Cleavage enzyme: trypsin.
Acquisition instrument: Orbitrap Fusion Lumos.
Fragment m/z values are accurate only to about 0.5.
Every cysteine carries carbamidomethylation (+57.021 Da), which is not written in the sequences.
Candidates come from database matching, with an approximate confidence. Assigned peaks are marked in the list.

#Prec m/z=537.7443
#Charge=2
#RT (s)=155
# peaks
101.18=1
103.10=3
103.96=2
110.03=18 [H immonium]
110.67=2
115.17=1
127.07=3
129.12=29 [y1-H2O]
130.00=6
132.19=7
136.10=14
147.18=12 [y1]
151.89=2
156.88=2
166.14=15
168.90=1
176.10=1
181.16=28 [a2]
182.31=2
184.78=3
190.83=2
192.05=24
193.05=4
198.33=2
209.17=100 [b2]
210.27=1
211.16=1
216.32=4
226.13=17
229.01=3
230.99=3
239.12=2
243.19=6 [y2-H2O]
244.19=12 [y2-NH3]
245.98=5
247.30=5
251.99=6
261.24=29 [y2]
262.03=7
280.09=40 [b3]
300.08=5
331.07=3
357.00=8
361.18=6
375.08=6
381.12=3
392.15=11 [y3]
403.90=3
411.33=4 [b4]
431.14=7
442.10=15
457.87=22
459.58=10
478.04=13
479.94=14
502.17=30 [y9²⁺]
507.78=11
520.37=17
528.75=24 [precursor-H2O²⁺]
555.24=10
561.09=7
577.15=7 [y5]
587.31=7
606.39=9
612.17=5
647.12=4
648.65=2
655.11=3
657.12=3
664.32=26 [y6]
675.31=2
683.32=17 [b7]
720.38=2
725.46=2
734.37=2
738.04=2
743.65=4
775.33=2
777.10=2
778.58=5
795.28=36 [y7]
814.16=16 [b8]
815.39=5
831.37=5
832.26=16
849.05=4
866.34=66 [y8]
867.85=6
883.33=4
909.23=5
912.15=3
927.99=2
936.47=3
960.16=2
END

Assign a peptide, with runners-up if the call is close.
AHAMSANMNK
Confidence: high, 99%

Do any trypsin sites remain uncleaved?
The peptide contains none.

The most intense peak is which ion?
Peak m/z 209.17 -> b2: the first 2 residues (AH), charge 1+.

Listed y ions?
y1, y2, y3, y5, y6, y7, y8 and y9.